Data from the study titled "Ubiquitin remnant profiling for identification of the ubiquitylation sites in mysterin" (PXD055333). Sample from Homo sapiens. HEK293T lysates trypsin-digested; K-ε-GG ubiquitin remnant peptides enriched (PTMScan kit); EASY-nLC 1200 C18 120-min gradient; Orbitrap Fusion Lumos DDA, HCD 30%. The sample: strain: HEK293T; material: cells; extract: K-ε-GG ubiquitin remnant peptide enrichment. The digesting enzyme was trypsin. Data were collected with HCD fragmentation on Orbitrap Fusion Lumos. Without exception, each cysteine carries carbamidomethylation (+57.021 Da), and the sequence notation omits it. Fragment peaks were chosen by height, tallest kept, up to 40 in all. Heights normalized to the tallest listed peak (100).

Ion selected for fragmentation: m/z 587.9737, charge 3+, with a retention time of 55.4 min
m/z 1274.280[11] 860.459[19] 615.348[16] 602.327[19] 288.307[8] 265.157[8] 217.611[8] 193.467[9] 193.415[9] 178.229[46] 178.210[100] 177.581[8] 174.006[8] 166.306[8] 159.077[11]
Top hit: SAAETVTK[+114.0429]GGIM[+15.9949]LPEK [60%]; something unlisted [40%]
Fragment matches:
* 159.077 = b2
* 602.327 = y10²⁺
* 860.459 = y8